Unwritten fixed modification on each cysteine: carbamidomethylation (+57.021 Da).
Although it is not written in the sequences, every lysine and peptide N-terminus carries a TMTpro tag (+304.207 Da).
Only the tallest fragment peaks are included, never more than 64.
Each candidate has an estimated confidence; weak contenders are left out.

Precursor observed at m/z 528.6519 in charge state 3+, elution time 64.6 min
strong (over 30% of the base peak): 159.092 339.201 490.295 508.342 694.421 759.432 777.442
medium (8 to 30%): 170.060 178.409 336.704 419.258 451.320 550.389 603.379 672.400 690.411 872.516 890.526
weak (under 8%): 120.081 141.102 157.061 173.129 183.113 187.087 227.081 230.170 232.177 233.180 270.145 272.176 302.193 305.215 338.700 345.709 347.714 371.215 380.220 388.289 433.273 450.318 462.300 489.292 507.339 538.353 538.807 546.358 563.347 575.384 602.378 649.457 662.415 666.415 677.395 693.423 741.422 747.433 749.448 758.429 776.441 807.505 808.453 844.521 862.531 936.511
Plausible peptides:
1) NALSSLWGK (99%)
Precursor error: +0.7 ppm
Explained intensity: 79%
Cleavages seen: 8 of 8
Taxon: Homo sapiens
Annotated peaks: 508.34 = y2, 490.30 = b2, 159.09 = imm(W), 694.42 = y3, 759.43 = b5-H2O, 777.44 = b5, 339.20 = y3-NH3++, 451.32 = y1, 603.38 = b3, 890.53 = b6, 690.41 = b4, 672.40 = b4-H2O, 872.52 = b6-H2O, 419.26 = b1, 862.53 = a6, 749.45 = a5, 305.22 = whole tag, 575.38 = a3, 347.71 = y3++, 462.30 = a2, 807.51 = y4, 677.40 = y3-NH3, 662.42 = a4

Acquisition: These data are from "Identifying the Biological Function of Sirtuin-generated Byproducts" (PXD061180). The sample was prepared from Homo sapiens. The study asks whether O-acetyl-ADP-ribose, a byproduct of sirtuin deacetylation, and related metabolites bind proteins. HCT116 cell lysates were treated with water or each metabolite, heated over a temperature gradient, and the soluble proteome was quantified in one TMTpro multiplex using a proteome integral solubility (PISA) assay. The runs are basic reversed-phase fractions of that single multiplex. Experimental condition: strain: HCT116; material: cell lysate; extract: soluble fraction after 48-58 °C heat gradient; multiplexed treatments: water control, O-acetyl-ADP-ribose, ADP-ribose, nicotinamide, NAD, AMP (1 mM each). Protein digestion was performed with trypsin. Instrument: Orbitrap Fusion Lumos (fragmentation by HCD).